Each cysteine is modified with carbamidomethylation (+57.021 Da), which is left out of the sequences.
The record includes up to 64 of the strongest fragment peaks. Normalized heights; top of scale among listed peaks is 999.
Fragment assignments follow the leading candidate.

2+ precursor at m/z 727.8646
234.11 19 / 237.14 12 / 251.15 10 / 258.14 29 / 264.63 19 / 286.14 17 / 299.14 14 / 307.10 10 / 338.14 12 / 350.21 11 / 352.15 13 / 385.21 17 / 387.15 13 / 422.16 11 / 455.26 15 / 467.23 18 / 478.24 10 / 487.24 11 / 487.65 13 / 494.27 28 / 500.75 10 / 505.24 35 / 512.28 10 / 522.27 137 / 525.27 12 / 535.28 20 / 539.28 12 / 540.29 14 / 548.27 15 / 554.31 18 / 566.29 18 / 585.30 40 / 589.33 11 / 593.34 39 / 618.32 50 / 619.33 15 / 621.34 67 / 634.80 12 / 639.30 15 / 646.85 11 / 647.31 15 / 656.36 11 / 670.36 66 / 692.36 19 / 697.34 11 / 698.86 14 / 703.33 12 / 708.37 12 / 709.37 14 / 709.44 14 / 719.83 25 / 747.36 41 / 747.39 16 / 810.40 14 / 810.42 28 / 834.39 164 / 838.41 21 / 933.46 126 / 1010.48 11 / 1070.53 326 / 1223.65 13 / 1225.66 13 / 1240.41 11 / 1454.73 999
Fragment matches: y4 = 505.24, y5 +I = 618.32, y6 +Q(+0.98) = 747.36, y7 +S = 834.39, y8 +V = 933.46, y8++ = 467.23, y9 +H = 1070.53, y10++ +V = 585.30, y12++ +GL = 670.36, b3 +DGL = 286.14, b4 +V = 385.21, b5 +H = 522.27, b6 +V = 621.34, b7 +S = 708.37, a3 = 258.14, a5 = 494.27, a6 = 593.34, p = 1454.73
Putative peptide: DGLVHVSQ(+0.98)ISNER (prob. 0.98)
Modified residues: deamidation on Q8
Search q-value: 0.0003
Organism: Caulobacter vibrioides
Precursor neutral mass: 1453.715 Da

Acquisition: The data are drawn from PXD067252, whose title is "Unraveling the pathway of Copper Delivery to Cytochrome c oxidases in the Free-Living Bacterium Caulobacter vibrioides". The material is from Caulobacter vibrioides NA1000. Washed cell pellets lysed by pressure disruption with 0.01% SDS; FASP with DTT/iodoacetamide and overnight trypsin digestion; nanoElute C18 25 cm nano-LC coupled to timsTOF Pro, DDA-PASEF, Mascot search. Recorded for this sample: strain: NA1000; material: whole cells. Proteins were digested with trypsin. Instrument: timsTOF Pro.